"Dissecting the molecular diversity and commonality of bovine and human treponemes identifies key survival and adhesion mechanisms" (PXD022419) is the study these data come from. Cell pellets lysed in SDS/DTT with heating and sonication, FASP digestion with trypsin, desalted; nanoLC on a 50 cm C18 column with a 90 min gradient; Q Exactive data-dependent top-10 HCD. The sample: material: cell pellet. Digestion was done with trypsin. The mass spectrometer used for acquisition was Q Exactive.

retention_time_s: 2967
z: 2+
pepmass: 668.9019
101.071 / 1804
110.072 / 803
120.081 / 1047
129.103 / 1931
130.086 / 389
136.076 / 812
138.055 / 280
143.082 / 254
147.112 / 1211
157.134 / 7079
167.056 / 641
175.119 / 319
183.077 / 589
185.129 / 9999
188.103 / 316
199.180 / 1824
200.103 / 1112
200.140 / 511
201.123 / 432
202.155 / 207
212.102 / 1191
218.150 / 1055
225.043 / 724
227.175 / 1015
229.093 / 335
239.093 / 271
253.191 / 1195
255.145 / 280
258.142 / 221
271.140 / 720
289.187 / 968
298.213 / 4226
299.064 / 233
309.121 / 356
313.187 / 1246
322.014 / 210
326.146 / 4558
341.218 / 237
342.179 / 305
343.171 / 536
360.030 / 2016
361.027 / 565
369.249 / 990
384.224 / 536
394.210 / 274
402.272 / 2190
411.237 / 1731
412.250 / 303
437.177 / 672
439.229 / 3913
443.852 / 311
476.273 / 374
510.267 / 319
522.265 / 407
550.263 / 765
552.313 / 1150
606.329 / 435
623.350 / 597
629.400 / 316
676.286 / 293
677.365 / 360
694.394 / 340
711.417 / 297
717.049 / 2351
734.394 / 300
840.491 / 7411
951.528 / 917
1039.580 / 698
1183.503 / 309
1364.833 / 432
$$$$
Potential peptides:
1. ALIAQPNNILAAK 99%
PTMs: none
Formula: C60H105N17O17
Error: +1.4 ppm
Matched intensity: 72%
Bond coverage: 9 of 12
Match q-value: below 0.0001
Measured neutral mass: 1335.789 Da
Marked peaks: 101.071 is immonium Q, 129.103 is y1-H2O+, 130.086 is y1-NH3+, 143.082 is internal AA, 147.112 is y1+, 157.134 is a2+, 185.129 is b2+, 199.180 is internal LI-CO, 200.103 is internal AQ, 200.140 is y2-H2O+, 201.123 is y2-NH3+, 212.102 is internal PN, 218.150 is y2+, 227.175 is internal LI, 229.093 is internal NN, 289.187 is y3+, 298.213 is b3+, 313.187 is internal IAQ, 326.146 is internal PNN, 341.218 is internal NIL, 342.179 is internal NNI, 369.249 is b4+, 402.272 is y4+, 439.229 is internal PNNI, 552.313 is internal PNNIL, 623.350 is internal PNNILA, 629.400 is y6+, 840.491 is y8+, 951.528 is y9-NH3+, 1039.580 is y10+